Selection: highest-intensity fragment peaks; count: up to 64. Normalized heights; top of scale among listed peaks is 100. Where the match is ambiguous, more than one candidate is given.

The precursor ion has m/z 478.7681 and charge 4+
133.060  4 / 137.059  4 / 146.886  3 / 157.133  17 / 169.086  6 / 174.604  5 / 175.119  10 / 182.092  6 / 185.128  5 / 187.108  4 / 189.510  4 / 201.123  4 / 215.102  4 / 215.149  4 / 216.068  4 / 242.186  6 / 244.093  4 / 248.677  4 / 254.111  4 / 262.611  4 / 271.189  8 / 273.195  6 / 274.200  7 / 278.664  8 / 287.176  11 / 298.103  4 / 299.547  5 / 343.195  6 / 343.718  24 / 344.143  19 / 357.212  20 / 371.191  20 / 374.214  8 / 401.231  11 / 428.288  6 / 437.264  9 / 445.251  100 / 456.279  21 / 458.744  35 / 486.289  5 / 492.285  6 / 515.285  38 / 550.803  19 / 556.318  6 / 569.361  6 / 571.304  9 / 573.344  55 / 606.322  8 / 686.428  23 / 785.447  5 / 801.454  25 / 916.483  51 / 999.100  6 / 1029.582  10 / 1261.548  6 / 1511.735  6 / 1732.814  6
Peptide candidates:
1. IKDVIDQAIDDLKAQAR (prob. 99%)
Modified residues: none; Formula: C82H142N24O28; Share of listed intensity explained: 76%; Bonds covered: 13 of 16; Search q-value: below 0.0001; Neutral mass: 1911.043 Da; Residues whose order the peaks leave open: I1-K2, D6-Q7, Q15-A16
Peak assignments:
ion	m/z
internal AI-CO	157.133
y1	175.119
internal AI	185.128
internal DV-CO	187.108
internal DV	215.102
b2	242.186
internal DQ	244.093
y5-NH3++	278.664
y5++	287.176
internal KDV	343.195
y6++	343.718
internal IDD	344.143
b3	357.212
y3	374.214
y7++	401.231
a4	428.288
y4	445.251
b4	456.279
y8++	458.744
y9++	515.285
y10++	550.803
y5-NH3	556.318
b5	569.361
y5	573.344
y11-NH3++	606.322
y6	686.428
y7	801.454
y8	916.483

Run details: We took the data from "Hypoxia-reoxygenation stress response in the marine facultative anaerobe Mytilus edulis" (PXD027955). Biological source: Mytilus edulis. The sample: material: digestive gland mitochondria; extract: phosphoprotein enrichment; treatment: hypoxia-reoxygenation (10 min anoxia, 15 min reoxygenation). Proteins were cut into peptides with trypsin. The mass spectrometer used for acquisition was Q Exactive.